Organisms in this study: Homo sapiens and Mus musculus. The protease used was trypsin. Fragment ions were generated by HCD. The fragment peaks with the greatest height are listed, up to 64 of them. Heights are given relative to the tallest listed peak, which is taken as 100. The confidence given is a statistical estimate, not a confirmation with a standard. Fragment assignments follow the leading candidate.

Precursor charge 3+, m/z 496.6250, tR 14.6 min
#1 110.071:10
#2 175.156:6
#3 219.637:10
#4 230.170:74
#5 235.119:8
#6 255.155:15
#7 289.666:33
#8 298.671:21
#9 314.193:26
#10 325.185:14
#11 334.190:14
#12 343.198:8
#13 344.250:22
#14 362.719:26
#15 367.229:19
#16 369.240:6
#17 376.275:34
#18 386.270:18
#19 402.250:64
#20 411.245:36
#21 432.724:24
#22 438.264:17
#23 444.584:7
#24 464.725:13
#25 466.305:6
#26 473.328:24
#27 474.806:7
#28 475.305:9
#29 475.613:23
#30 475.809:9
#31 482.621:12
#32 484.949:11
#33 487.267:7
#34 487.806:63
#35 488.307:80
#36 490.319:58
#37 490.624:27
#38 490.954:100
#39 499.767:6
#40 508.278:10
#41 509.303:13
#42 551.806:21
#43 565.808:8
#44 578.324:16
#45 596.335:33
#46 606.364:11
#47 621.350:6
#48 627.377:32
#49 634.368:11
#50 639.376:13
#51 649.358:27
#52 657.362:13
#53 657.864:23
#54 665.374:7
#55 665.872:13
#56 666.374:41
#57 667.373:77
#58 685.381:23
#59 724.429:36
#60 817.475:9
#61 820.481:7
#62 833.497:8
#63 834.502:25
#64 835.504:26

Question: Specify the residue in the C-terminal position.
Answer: Lysine, K.

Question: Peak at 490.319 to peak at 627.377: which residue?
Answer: The residue mass of histidine (H) is 137.059, which matches the gap of 137.058.

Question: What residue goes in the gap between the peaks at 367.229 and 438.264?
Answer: The distance between the peaks is 71.035, which fits the residue mass of alanine (A), 71.037.

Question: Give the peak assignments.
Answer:
ion	m/z
y1 +K(+229.16)	376.275
y2 +N	490.319
y3 +H	627.377
y3^2+	314.193
y4 +P	724.429
y4^2+	362.719
y5^2+ +P	411.245
b1 +(+229.16)-H	367.229
b2 +A	438.264
b2^2+	219.637
b3 +A	509.303
b3^2+	255.155
b4 +S	596.335
b4^2+	298.671
b5 +A	667.373
b5^2+	334.190
b8^2+ +PPH	499.767
b4-H2O	578.324
b4-H2O^2+	289.666
b5-H2O	649.358
b5-H2O^2+	325.185
a5	639.376
int PH	235.119
imm H	110.071
intact tag	230.170

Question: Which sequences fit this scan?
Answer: (+229.16)-HAASAPPHNK(+229.16) (probable, 90%)

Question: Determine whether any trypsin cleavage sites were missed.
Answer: No, none.

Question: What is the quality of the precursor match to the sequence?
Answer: Since the calculated m/z is 496.6210, the error works out to +8.1 ppm.

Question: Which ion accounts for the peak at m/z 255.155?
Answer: Ion: b3^2+. m/z: 255.155. Corresponds to the first 3 residues (HAA), charge 2+.